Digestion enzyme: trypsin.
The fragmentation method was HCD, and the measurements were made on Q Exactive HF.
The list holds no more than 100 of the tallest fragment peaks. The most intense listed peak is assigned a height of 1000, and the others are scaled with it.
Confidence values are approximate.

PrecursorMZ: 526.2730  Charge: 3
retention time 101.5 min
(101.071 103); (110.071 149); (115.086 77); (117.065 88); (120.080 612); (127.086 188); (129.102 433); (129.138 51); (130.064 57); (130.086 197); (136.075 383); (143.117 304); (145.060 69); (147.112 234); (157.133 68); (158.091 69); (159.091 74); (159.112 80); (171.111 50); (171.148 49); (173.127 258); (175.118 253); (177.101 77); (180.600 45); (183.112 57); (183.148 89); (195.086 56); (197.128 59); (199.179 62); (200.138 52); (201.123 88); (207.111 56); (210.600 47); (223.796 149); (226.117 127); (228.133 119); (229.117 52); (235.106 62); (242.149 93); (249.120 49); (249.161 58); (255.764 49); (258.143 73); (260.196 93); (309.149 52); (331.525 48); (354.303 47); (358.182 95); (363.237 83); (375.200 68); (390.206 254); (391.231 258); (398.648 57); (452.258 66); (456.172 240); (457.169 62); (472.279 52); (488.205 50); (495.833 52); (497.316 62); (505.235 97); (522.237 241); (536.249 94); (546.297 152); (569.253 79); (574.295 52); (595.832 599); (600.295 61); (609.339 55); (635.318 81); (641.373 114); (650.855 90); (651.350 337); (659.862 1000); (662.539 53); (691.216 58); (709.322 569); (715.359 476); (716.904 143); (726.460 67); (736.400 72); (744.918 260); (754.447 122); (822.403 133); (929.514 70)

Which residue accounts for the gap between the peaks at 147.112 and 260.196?
The observed gap, 113.084, agrees with the residue mass of leucine or isoleucine (L/I), 113.084.

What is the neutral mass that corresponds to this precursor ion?
1575.797 Da [(m/z − 1.00728) × 3].

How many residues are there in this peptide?
Its length is 13 residues.

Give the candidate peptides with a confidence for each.
VQFM[+15.9949]LQVPQDDIK - 99%

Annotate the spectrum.
y1+	147.112
y2+	260.196
y6+	715.359
y6++	358.182
b2+	228.133
b3+	375.200
b4+	522.237
b5+	635.318
y1-H2O+	129.102
y1-NH3+	130.086
y5-H2O+	600.295
a2+	200.138
Q immonium	101.071
F immonium	120.080

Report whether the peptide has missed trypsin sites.
There are none.

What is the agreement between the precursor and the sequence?
The calculated m/z comes out at 526.2728, for an error of +0.3 ppm.

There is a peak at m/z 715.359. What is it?
m/z 715.359 is assigned as y6+, that is, the last 6 residues (PQDDIK), charge 1+.

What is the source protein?
Outer envelope pore protein 37, chloroplastic (OEP37, O80565, Arabidopsis thaliana), residues 317 to 329 (not unique: other genes encoding it, 1).